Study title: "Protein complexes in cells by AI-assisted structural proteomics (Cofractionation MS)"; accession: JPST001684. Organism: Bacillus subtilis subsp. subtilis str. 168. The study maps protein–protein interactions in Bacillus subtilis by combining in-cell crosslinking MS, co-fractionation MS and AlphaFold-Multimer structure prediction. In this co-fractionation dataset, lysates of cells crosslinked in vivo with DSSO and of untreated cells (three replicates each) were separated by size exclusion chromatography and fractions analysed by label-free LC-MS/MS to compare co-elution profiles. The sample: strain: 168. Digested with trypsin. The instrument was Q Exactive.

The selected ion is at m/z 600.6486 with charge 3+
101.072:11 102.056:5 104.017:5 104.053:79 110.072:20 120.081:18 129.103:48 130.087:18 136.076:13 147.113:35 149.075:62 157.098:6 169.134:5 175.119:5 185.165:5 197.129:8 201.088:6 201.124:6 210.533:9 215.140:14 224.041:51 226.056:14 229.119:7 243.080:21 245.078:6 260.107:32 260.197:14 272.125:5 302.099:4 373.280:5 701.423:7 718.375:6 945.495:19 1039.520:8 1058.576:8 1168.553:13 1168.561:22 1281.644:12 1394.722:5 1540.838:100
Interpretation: MQPSERELQGAAELIK (probable)
Theoretical neutral mass: 1798.9247 Da
Protein match: 3D-(3,5/4)-trihydroxycyclohexane-1,2-dione hydrolase (iolD, P42415)
Organism: Bacillus subtilis
Residues whose order the peaks leave open: M1-Q2, P3-Q9, G10-E13
Peak identities:
immonium Q: 101.072
immonium E: 102.056
immonium M: 104.053
y1-18: 129.103
y1-17: 130.087
y1: 147.113
internal AE: 201.088
b2-17: 243.080
b2: 260.107
y2: 260.197
internal AAE: 272.125
y3: 373.280
y7: 701.423
y14: 1540.838